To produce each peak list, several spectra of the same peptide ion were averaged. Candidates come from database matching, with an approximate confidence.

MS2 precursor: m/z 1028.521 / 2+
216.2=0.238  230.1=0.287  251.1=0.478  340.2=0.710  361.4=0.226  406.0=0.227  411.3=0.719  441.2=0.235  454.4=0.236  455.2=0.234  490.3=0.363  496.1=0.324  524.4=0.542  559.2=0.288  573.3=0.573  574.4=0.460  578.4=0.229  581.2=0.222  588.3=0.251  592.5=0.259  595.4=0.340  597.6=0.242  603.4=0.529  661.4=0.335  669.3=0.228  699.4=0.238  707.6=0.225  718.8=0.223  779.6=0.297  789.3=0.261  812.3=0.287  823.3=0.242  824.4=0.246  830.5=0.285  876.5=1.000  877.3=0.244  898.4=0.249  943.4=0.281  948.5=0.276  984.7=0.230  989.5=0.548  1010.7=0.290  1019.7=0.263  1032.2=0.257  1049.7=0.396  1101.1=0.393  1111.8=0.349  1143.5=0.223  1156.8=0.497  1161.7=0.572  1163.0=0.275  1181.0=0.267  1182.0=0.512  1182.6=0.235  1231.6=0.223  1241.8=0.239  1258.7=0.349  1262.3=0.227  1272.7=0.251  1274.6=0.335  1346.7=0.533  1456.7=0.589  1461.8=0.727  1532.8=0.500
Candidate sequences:
1. APLEIADGQATISWLNNN(deam)K - low
2. APLEIADGQATISWLNN(deam)NK - very low
3. APLEIADGQATISWLN(deam)NNK - very low
The fragments leave the site open.
Source protein: Intermembrane phospholipid transporter YhdP (yhdP, P46474)
Protein positions: 444-462
Species: Escherichia coli
Labelled peaks for the first candidate: {"b4+": 411.3, "y4+": 490.3, "b5+": 524.4, "b6-NH3+": 578.4, "b6+": 595.4, "y5+": 603.4, "y6+": 789.3, "y7+": 876.5, "y7+ isotope": 877.3, "b10-H2O+": 948.5, "y8+": 989.5, "precursor-H2O++": 1019.7, "y10+": 1161.7, "y11-NH3+": 1272.7, "y12+": 1346.7, "y13+": 1461.8, "y14+": 1532.8}

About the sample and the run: Taxon: Escherichia coli. Note that fragmentation was by HCD. Fragments were measured at unit resolution, so match them within 0.5 m/z.